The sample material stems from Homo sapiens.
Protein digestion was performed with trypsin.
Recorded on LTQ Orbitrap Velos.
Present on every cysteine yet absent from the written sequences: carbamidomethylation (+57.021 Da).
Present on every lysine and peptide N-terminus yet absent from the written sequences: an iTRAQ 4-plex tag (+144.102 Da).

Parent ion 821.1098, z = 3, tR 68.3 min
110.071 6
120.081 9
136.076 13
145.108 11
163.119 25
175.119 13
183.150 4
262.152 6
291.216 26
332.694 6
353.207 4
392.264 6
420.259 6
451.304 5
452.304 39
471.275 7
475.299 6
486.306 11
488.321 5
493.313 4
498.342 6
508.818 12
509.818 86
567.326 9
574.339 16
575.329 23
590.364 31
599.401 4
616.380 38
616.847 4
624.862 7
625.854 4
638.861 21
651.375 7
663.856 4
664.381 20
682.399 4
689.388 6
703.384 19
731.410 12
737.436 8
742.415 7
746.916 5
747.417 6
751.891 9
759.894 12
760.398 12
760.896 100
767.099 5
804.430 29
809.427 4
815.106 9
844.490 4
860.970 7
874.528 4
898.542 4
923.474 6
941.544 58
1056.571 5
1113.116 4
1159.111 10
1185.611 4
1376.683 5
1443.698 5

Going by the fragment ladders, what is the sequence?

The precursor has m/z 821.1098 and charge 3+, which gives a neutral mass of 2460.308 Da.

y series, C-terminal end first, starting from the mass of water plus a proton (19.018):
y1 175.119: +156.101 = R
y2 262.152: +87.033 = S
y4 488.321: +226.169 = maybe L/I + L/I
y5 616.380: +128.059 = Q
y6 731.410: +115.030 = D
y7 844.490: +113.080 = L/I
y8 941.544: +97.054 = P
y9 1056.571: +115.027 = D
y10 1185.611: +129.040 = E
y12 1443.698: +258.087 = maybe E + E
Remainder from the last y ion to MH+: 1017.62 = an unassigned stretch

Reading, N- to C-terminus: <gap 1017.62><gap 258.087>EDPLDQ<gap 226.169>SR (unresolved stretches are given as masses). Each L may be isoleucine.

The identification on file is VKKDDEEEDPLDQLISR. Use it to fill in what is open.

The gap of 1017.62 is [+144.1021]-VK[+144.1021]K[+144.1021]DD, calculated 1017.618.
The gap of 258.087 is EE, calculated 258.085.
The gap of 226.169 is LI, calculated 226.168.
The peptide's calculated mass is 2460.307 Da.

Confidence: 0.99
Peak labels:
* 145.11 = tag ion
* 175.12 = y1
* 262.15 = y2
* 452.30 = b4 2+
* 471.28 = y8 2+
* 488.32 = y4
* 509.82 = b5 2+
* 574.34 = b6 2+
* 616.38 = y5
* 638.86 = b7 2+
* 703.38 = b8 2+
* 731.41 = y6
* 751.89 = b9-H2O 2+
* 760.90 = b9 2+
* 809.43 = b10 2+
* 815.11 = precursor-H2O 3+
* 844.49 = y7
* 923.47 = b12 2+
* 941.54 = y8
* 1056.57 = y9
* 1185.61 = y10
* 1443.70 = y12